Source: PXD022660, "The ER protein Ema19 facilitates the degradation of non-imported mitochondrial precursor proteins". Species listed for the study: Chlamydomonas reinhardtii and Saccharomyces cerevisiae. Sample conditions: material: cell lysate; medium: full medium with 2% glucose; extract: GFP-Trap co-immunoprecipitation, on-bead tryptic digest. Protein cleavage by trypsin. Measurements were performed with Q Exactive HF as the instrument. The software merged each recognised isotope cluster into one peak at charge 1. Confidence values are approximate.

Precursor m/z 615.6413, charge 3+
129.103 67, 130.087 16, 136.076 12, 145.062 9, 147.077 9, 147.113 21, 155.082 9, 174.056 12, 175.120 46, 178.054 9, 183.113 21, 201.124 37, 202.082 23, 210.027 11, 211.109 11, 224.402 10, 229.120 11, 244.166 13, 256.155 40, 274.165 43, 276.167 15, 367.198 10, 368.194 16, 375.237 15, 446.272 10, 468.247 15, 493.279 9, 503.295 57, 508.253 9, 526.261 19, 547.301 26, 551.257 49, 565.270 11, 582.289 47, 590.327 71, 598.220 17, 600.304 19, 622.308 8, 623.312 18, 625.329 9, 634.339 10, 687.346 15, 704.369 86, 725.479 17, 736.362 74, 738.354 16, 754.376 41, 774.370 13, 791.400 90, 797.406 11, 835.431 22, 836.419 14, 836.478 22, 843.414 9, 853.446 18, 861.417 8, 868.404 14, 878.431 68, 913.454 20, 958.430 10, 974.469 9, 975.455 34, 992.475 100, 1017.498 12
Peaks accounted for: 145.062 (internal-SG); 155.082 (internal-PG); 175.120 (y(1)); 201.124 (a(2)); 202.082 (internal-NS); 211.109 (b(2)-H2O); 229.120 (b(2)); 276.167 (y(2)); 368.194 (internal-NPGV); 375.237 (y(3)); 446.272 (y(4)); 468.247 (b(4)-H2O); 503.295 (y(5)); 582.289 (b(5)-H2O); 590.327 (y(6)); 600.304 (b(5)); 623.312 (y(13)(2+)); 687.346 (y(7)-NH3); 704.369 (y(7)); 736.362 (b(7)-H2O); 754.376 (b(7)); 774.370 (y(8)-NH3); 791.400 (y(8)); 835.431 (b(8)-H2O); 836.419 (b(8)-NH3); 853.446 (b(8)); 861.417 (y(9)-NH3); 878.431 (y(9)); 974.469 (y(10)-H2O); 975.455 (y(10)-NH3); 992.475 (y(10))
Candidates, best first:
  EVKENPGVNSSNSGAVTR (0.99)
Mods: none
Elemental formula: C74H125N25O30
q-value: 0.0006
Protein match: RuvB-like protein 1 (RVB1, Q03940)
Protein's organism: Saccharomyces cerevisiae
Specificity: one end was not made by the enzyme